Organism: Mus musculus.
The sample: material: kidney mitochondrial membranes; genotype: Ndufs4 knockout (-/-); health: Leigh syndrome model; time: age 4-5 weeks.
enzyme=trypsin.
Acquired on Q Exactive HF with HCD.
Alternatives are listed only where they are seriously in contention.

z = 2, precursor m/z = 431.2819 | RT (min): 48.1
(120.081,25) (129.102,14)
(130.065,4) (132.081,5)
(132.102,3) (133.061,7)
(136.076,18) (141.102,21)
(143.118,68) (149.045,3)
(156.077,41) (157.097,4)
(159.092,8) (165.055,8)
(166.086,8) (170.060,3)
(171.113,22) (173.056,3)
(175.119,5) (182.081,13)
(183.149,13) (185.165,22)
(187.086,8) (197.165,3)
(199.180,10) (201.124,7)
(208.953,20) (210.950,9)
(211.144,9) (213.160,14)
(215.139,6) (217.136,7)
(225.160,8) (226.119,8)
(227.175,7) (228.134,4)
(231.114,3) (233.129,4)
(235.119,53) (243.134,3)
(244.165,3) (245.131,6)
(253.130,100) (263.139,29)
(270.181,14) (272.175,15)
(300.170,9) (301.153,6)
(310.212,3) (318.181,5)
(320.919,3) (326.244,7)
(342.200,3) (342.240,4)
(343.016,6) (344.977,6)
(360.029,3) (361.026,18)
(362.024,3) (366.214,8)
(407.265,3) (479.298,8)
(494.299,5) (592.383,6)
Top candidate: AVVLHPLL
Chance of being right: 0.98
Also possible: nothing close
Elemental formula: C42H72N10O9
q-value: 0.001
From protein: Pleiotropic regulator 1 (Plrg1, Q922V4)
Order not fixed by the main ion series: A1-V2, P6-L7
Annotated peaks:
132.102 → y1
143.118 → a2
171.113 → b2
227.175 → y2-H2O
270.181 → b3
342.240 → y3
479.298 → y4
592.383 → y5